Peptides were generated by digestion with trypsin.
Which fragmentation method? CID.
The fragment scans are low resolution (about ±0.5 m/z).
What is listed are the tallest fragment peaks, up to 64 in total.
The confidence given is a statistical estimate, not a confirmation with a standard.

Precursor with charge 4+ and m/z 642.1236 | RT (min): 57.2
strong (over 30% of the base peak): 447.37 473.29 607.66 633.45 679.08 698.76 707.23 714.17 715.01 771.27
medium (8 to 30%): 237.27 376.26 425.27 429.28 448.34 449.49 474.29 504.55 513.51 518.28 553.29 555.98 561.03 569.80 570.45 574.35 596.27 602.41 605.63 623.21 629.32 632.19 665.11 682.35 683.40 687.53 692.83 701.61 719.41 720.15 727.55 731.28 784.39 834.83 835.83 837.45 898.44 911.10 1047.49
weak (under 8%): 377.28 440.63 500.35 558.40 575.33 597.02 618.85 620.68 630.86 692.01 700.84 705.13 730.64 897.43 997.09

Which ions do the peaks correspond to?
771.27 b13^2
473.29 y2
679.08 b11^2
714.17 b12^2
376.26 y1
629.32 b10^2
513.51 y7^2
449.49 y6^2
574.35 y3
605.63 y9^2
474.29 y2+i
784.39 y12^2
682.35 b5
687.53 y4
719.41 y11^2
237.27 y2^2
429.28 b2
898.44 b7
834.83 b14^2 or y13^2
1047.49 b18^2
377.28 y1+i
500.35 b8^2
575.33 y3+i
897.43 y6

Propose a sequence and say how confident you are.
(tmt)-AQPGVSETEEVALQPLLTPK(tmt)
Probability correct: 0.90